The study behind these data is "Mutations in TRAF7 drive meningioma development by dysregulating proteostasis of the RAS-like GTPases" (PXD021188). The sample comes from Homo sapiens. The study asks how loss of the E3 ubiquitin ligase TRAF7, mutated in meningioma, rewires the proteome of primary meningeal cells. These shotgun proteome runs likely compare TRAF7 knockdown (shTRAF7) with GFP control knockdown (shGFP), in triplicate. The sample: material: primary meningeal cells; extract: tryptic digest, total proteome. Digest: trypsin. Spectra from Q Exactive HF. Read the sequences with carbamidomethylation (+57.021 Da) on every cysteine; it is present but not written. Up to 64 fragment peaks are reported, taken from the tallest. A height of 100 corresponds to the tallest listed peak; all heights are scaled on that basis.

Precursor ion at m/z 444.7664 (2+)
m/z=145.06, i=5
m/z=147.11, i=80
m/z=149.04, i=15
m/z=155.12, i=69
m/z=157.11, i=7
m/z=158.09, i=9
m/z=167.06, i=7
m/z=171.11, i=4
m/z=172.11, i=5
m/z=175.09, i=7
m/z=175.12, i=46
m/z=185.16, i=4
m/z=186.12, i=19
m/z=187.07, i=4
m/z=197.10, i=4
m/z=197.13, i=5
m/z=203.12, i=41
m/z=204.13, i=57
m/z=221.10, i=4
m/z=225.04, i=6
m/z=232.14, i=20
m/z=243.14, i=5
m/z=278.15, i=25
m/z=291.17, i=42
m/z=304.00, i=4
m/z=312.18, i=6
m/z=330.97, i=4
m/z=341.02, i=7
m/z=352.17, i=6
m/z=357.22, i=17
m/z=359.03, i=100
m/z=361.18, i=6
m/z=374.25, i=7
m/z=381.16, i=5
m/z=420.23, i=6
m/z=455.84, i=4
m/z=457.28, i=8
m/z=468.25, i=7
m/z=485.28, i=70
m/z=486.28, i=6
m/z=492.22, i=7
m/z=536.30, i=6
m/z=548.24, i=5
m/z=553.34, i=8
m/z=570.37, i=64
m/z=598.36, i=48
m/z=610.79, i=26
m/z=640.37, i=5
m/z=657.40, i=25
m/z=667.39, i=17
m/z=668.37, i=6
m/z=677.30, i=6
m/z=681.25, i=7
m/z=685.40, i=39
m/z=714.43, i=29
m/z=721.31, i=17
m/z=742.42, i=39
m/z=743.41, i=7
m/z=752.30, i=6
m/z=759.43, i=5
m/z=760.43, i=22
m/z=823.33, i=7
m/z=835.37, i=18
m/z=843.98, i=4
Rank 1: RSLQLSGK
Confidence: 99%
Modifications: none | Calculated mass: 887.5189 Da | Mass error: -0.7 ppm | Intensity explained: 46% | Bonds covered: 5 of 7 | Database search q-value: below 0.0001 | Neutral mass: 887.518 Da
Fragment matches: {"147.11": "y1", "186.12": "y2-H2O", "204.13": "y2", "243.14": "b4^2", "291.17": "y3", "357.22": "b3", "468.25": "b4-NH3", "485.28": "b4", "570.37": "a5", "598.36": "b5", "667.39": "b6-H2O", "668.37": "b6-NH3", "685.40": "b6", "714.43": "a7", "742.42": "b7"}